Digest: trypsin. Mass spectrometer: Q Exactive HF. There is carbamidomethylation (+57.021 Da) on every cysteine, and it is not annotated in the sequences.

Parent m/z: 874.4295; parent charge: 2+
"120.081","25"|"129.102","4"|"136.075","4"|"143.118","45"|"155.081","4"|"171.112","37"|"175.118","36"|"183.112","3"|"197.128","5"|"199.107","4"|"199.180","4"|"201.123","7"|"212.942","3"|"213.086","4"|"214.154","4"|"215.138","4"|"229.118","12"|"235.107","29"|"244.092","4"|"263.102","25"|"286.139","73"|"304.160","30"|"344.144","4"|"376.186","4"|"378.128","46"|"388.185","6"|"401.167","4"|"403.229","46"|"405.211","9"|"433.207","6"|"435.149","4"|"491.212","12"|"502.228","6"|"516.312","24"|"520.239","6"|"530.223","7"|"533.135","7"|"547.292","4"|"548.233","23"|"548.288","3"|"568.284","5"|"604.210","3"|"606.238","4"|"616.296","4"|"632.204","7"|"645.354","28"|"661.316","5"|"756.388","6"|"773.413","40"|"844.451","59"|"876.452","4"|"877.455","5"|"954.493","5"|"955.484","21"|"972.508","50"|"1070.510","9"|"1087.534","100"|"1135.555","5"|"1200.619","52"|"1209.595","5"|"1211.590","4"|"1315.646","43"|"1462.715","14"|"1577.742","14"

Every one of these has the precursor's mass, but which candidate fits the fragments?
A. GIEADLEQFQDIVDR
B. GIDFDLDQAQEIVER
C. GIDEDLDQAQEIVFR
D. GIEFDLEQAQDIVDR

B

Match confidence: 99%
Fragment annotation: imm. F (120.081), a2 (143.118), b2 (171.112), y1 (175.118), int ID-CO (201.123), int ID (229.118), int DF-CO (235.107), int DQ (244.092), int DF (263.102), b3 (286.139), y2 (304.160), int DLD (344.144), int IDF (376.186), int DFD (378.128), y3 (403.229), a4 (405.211), b4 (433.207), int IDFD (491.212), y4 (516.312), a5 (520.239), b5-H2O (530.223), b5 (548.233), y5 (645.354), b6 (661.316), y6-NH3 (756.388), y6 (773.413), y7 (844.451), y8-H2O (954.493), y8-NH3 (955.484), y8 (972.508), y9-NH3 (1070.510), y9 (1087.534), y10 (1200.619), y11 (1315.646), y12 (1462.715), y13 (1577.742)